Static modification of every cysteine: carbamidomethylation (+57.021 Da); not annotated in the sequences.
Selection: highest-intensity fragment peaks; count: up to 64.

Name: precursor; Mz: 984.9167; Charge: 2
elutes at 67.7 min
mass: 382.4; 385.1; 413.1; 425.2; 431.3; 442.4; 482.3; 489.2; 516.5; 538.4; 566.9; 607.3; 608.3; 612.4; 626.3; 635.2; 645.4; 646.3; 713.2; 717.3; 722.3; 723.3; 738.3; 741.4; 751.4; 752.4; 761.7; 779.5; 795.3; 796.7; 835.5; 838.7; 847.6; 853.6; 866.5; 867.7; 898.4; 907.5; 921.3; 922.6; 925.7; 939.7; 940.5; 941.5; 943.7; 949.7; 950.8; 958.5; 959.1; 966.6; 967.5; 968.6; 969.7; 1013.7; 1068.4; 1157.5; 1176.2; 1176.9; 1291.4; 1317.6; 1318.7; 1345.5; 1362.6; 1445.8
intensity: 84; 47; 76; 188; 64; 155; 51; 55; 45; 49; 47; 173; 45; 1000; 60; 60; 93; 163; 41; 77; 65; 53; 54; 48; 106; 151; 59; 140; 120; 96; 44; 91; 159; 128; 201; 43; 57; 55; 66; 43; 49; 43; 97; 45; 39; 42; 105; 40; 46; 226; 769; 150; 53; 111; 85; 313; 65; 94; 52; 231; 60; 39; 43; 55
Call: QFTFQCGSFSGDGSGLHH, 0.99
Mods: only the fixed ones
Formula: C85H117N25O28S
Intensity explained: 25%
Bonds covered: 9 of 17
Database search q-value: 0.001
Protein: Lipoprotein (MXAN_2710, Q1D8U6)
Protein positions: 153-170
Species: Myxococcus xanthus
Precursor neutral mass: 1967.819 Da
Order not shown by the fragments: Q1-F2, T3-F4, G7-S8, G13-H18
Annotated peaks: y6 at 607.3, y6 iso1 at 608.3, y7 at 722.3, y8 at 779.5, b6-NH3 at 795.3, y16++ at 847.6, y9 at 866.5, y9 iso1 at 867.7, y10 at 1013.7, y12 at 1157.5, y13 at 1317.6, y13 iso1 at 1318.7, b12-NH3 at 1345.5, b12 at 1362.6, y14 at 1445.8

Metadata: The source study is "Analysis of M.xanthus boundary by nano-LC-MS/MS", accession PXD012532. Organism: Myxococcus xanthus DK 1622. The enzyme used for digestion was trypsin. Peptides were fragmented with CID and the spectra were recorded on LTQ Orbitrap Velos. Fragment m/z values are accurate only to about 0.5.